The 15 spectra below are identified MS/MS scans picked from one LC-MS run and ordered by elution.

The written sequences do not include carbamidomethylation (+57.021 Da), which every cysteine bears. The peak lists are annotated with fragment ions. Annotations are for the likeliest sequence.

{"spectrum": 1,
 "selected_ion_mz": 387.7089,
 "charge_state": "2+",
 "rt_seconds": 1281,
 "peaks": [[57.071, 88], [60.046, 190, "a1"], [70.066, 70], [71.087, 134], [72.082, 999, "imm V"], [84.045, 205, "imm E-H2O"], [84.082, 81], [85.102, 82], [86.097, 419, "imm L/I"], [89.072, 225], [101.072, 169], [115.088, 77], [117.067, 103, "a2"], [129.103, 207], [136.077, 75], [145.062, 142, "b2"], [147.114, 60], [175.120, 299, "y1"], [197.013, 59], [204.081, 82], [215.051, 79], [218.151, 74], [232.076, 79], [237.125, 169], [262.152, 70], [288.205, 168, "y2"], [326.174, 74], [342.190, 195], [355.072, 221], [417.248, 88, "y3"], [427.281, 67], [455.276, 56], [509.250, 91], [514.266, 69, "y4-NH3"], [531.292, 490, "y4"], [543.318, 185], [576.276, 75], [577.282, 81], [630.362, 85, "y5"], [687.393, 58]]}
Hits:
1) SGVNEIR	99%
Mass error: +0.1 ppm; Share of listed intensity explained: 52%

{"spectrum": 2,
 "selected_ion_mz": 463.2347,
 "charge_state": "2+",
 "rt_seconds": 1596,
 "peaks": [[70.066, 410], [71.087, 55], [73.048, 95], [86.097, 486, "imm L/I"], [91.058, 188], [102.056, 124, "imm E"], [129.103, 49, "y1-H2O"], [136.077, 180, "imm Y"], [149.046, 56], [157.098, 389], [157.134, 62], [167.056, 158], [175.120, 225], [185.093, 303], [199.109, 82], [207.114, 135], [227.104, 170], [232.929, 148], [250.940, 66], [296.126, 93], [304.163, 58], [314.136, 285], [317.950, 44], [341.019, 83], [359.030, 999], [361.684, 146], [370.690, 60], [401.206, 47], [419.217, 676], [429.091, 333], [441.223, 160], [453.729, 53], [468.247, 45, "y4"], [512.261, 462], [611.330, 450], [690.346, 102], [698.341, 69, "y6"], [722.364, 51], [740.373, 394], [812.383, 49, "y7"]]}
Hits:
1) INTEYASK	90%
Mass error: -0.4 ppm; Share of listed intensity explained: 12%

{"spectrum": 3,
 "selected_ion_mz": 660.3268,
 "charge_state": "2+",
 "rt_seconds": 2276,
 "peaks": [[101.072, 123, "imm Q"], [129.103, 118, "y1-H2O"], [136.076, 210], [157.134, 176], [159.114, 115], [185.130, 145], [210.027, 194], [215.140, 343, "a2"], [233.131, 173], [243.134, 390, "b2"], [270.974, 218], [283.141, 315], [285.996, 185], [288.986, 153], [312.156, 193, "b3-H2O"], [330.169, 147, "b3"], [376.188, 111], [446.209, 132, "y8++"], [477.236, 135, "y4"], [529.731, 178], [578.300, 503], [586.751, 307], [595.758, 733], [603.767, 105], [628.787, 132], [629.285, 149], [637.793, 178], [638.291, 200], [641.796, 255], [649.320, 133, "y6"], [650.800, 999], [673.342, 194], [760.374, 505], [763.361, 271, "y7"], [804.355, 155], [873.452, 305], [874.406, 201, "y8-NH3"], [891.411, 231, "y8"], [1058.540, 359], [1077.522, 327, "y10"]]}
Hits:
1) LESVQNATDQSK	99%
Mass error: +1.9 ppm; Share of listed intensity explained: 27%

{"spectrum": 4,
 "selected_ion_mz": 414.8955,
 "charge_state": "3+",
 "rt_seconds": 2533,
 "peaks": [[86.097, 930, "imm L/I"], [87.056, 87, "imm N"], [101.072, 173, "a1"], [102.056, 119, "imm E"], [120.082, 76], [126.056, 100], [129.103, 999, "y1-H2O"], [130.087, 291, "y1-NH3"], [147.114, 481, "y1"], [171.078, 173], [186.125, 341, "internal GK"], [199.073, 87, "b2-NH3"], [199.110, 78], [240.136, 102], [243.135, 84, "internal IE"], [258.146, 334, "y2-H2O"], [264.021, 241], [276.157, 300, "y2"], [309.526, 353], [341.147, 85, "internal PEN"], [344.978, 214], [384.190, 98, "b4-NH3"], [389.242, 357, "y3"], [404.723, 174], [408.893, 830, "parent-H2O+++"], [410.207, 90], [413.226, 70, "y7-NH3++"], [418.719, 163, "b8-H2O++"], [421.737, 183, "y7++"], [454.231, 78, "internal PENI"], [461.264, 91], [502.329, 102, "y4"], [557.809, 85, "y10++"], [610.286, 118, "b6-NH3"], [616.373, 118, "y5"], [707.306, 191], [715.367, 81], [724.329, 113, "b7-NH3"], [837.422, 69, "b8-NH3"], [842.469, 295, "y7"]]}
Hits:
1) QSGKPENIIEK	99%
Mass error: +2.5 ppm; Share of listed intensity explained: 78%

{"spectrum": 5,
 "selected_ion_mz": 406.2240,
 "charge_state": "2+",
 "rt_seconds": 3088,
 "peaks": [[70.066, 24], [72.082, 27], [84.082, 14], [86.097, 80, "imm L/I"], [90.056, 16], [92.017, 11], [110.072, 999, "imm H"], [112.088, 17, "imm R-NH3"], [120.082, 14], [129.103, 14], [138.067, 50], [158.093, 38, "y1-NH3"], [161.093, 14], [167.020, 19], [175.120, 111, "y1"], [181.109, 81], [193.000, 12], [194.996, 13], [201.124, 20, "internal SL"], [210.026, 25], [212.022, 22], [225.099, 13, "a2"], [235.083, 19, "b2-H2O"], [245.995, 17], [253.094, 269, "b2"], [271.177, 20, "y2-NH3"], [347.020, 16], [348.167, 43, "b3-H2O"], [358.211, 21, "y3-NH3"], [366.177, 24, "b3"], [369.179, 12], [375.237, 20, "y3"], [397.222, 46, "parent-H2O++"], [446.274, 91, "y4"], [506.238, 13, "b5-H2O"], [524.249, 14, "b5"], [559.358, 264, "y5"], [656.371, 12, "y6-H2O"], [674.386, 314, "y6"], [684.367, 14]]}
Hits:
1) HDLASLR	95%
Mass error: -1.7 ppm; Share of listed intensity explained: 86%

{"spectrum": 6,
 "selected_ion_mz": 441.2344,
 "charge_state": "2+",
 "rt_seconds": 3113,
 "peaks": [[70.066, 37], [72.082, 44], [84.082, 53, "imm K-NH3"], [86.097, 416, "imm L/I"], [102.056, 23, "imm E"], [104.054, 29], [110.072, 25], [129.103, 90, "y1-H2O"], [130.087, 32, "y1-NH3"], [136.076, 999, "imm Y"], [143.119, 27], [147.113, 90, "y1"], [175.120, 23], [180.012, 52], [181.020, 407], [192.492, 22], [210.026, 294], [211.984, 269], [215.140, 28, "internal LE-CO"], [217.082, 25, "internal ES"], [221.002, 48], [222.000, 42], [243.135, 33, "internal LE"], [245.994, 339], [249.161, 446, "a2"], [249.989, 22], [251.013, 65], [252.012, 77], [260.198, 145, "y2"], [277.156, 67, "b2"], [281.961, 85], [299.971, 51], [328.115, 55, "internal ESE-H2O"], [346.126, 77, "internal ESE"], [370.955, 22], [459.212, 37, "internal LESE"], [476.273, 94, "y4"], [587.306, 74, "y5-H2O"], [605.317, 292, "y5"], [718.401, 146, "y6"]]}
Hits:
1) YLESELK	99%
Mass error: +0.1 ppm; Share of listed intensity explained: 62%

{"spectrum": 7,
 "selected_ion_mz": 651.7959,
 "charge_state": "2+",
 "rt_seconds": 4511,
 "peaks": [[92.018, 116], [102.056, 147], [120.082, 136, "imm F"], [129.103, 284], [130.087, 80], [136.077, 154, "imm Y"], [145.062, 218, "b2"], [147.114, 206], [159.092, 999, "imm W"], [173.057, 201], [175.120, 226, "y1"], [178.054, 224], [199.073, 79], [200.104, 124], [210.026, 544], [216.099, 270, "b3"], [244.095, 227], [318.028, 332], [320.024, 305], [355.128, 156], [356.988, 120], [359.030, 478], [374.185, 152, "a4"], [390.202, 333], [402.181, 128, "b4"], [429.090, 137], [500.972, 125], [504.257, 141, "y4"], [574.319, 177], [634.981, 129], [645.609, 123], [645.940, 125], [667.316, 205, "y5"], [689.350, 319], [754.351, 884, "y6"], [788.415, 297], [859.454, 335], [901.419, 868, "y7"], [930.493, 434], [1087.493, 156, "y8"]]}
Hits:
1) SGAWFSYNSQR	99%
Mass error: -1.3 ppm; Share of listed intensity explained: 42%

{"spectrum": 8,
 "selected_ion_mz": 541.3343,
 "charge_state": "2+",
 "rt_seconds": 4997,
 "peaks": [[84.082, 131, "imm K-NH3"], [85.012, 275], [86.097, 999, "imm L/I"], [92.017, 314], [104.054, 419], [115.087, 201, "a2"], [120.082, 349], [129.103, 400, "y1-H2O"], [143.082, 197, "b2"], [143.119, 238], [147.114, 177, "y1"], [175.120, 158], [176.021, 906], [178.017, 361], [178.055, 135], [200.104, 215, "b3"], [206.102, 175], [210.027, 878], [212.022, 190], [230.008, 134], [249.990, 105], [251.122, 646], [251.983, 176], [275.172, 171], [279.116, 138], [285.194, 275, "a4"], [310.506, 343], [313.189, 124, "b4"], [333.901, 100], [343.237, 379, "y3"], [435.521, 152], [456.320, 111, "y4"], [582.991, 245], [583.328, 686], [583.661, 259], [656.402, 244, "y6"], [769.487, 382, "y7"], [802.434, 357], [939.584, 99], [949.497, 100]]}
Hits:
1) AAGIIAELPVK	99%
Mass error: -0.2 ppm; Share of listed intensity explained: 32%

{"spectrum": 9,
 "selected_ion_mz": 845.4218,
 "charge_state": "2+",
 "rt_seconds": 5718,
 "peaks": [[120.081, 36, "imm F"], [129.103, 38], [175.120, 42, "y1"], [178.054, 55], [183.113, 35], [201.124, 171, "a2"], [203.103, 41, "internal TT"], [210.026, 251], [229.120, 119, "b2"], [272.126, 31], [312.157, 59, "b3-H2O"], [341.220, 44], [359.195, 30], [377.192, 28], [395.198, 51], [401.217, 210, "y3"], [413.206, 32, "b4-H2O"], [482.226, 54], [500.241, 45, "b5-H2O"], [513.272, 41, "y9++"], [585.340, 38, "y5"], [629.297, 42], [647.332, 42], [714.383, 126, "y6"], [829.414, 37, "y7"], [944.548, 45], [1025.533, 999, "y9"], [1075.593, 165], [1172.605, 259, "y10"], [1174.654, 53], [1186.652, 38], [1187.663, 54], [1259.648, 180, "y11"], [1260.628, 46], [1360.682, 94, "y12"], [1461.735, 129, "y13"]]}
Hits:
1) EVTTSFPVDEALPER	99%
Mass error: +2.0 ppm; Share of listed intensity explained: 71%

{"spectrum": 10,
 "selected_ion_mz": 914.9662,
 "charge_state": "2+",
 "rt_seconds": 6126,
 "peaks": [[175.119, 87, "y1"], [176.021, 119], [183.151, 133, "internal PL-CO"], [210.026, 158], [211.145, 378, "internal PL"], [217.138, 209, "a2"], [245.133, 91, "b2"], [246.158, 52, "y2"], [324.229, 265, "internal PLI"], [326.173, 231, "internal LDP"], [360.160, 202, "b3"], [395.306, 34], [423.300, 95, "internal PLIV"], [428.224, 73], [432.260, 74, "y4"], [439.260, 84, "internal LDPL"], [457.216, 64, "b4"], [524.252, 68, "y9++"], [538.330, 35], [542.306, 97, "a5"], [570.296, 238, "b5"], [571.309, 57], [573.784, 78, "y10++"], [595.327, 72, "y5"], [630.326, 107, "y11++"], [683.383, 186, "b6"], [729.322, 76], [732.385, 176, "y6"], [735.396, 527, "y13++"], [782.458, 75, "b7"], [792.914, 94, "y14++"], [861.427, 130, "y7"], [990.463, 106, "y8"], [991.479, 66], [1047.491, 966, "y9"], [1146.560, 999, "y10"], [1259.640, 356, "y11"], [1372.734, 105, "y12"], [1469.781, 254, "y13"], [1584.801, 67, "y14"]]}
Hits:
1) MLDPLIVGEEHYSVAR	99%
Mass error: -0.6 ppm; Share of listed intensity explained: 92%

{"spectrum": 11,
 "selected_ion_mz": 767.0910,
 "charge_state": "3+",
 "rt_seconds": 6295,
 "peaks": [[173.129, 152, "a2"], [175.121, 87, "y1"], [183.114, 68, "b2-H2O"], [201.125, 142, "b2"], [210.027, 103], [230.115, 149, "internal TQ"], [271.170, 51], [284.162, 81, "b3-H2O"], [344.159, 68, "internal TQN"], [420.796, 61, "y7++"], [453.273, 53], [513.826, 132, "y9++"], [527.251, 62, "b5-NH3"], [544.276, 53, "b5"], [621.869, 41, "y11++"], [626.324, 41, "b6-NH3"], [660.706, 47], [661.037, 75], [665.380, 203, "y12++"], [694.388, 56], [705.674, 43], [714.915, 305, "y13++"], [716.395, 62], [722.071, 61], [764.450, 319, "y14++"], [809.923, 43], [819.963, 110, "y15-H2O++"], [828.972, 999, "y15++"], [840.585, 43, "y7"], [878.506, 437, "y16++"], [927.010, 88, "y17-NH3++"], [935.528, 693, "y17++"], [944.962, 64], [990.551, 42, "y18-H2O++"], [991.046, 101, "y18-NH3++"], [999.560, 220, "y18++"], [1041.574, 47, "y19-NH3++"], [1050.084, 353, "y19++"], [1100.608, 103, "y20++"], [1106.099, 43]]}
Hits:
1) VTTQNVEVVSTDADRGLILIR	99%
Mass error: -1.4 ppm; Share of listed intensity explained: 88%

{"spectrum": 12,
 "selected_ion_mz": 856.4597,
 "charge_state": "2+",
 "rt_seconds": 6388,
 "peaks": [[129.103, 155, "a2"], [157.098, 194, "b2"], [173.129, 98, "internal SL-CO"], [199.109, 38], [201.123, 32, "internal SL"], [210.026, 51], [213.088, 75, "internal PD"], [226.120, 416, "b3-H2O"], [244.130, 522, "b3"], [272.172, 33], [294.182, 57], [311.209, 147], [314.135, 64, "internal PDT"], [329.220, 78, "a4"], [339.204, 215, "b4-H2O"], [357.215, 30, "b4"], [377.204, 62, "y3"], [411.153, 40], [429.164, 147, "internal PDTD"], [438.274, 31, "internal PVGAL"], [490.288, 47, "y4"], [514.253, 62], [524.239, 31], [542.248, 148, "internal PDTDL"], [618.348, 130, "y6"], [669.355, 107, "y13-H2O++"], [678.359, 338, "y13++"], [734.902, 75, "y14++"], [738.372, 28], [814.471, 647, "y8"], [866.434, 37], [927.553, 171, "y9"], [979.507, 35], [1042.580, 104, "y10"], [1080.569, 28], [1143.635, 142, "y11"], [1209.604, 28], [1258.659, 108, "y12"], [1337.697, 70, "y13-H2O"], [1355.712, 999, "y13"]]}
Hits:
1) GVSLPDTDLPVGALTEK	99%
Mass error: +0.5 ppm; Share of listed intensity explained: 89%

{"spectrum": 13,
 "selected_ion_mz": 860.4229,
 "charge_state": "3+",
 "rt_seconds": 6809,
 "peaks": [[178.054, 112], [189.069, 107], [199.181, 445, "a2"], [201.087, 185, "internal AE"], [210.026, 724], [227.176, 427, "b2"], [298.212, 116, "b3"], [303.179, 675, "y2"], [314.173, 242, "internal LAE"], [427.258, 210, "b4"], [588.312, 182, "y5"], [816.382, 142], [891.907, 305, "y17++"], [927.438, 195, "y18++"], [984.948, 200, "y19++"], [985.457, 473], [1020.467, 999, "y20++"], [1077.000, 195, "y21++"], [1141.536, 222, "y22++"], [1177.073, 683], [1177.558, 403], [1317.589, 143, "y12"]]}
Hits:
1) LLAELADAGVTHASMEASSHGLDQR	90%
Mass error: +0.9 ppm; Share of listed intensity explained: 64%

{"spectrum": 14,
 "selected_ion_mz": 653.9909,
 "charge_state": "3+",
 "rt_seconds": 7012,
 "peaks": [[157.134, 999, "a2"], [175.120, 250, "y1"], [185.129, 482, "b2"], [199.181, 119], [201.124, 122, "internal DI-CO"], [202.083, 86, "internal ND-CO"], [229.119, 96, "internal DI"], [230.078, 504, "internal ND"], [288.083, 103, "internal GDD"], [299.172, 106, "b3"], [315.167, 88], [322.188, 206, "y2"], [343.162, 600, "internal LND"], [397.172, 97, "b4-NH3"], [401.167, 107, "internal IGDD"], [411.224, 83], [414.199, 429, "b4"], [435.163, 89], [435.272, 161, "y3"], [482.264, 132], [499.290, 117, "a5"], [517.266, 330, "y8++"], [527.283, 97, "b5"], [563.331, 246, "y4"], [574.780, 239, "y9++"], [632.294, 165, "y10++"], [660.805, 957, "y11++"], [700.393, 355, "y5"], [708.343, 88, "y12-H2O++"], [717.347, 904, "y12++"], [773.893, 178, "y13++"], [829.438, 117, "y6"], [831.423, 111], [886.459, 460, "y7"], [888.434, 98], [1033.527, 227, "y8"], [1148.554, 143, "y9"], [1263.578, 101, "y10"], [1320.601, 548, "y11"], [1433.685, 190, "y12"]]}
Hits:
1) ALNDIIGDDFGEHQIFR	99%
Mass error: +1.1 ppm; Share of listed intensity explained: 93%

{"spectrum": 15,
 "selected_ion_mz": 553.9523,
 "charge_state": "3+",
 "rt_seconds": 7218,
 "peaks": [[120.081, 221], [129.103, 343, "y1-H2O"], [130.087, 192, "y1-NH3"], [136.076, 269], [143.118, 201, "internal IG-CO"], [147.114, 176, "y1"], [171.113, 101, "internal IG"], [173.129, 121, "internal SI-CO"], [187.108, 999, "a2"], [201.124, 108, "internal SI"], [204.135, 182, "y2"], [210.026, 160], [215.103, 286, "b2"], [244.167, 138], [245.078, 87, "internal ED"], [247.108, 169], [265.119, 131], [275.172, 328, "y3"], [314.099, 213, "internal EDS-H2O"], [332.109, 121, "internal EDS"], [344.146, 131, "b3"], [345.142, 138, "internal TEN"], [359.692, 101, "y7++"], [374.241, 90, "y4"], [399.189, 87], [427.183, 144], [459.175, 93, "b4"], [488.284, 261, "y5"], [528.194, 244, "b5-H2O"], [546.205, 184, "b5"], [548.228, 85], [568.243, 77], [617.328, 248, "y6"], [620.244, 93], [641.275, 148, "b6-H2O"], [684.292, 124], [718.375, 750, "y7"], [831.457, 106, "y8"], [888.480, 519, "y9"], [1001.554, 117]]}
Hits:
1) DVEDSIIGITENVAGK	99%
Mass error: -0.7 ppm; Share of listed intensity explained: 78%

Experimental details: Proteins were proteolysed with trypsin. The instrument used was Q Exactive.